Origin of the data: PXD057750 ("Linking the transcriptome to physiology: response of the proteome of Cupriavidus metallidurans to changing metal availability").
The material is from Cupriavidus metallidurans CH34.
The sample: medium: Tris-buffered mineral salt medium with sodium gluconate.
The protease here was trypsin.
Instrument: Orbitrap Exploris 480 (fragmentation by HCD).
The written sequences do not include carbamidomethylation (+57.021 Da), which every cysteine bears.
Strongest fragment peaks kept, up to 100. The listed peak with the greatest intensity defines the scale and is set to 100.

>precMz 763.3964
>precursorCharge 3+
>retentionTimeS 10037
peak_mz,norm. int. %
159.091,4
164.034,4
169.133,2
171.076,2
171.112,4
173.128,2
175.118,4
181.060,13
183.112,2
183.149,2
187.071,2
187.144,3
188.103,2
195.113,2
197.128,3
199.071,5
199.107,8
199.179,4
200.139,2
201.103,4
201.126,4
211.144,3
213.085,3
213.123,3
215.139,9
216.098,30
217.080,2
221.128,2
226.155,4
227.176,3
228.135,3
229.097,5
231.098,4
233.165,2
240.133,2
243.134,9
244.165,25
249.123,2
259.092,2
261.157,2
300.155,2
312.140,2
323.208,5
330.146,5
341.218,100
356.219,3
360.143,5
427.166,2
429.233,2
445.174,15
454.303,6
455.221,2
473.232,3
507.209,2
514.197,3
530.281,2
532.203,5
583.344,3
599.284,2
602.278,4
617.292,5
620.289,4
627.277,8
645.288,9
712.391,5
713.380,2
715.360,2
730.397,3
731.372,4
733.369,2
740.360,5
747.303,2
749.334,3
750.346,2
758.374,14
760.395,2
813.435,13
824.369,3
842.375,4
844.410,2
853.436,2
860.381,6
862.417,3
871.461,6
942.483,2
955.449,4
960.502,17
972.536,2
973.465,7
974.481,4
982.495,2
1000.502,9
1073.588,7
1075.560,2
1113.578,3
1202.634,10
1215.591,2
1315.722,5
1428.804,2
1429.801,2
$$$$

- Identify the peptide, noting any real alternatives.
  SQPMTDSLLIELFTEELPPK
Confidence: firm, 99%

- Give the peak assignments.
  171.11: y3^2; 183.15: internal LP-CO; 188.10: a2; 195.11: internal PP; 199.07: b2-NH3; 199.18: internal LL-CO; 211.14: internal LP; 213.09: internal TE-H2O; 215.14: internal IE-CO; 216.10: b2; 217.08: internal TD; 221.13: internal FT-CO; 226.16: y2-H2O; 227.18: internal LL; 231.10: internal TE; 233.17: internal LF-CO; 243.13: internal IE; 244.17: y2; 249.12: internal FT; 259.09: internal EE; 261.16: internal LF; 312.14: internal PMT-H2O; 323.21: y3-H2O; 330.15: internal PMT; 341.22: y3; 356.22: internal LIE; 360.14: internal TEE; 427.17: b4-NH3; 429.23: internal DSLL; 445.17: internal PMTD; 454.30: y4; 507.21: internal FTEE; 532.20: internal PMTDS; 583.34: y5; 645.29: internal PMTDSL; 712.39: y6; 747.30: b7; 813.44: y7; 842.38: b8-H2O; 860.38: b8; 955.45: b9-H2O; 960.50: y8; 973.47: b9; 1073.59: y9; 1202.63: y10; 1215.59: b11; 1315.72: y11; 1428.80: y12; 1429.80: y12 13C

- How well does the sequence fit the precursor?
  The deviation from the calculated m/z of 763.3959 is +0.7 ppm.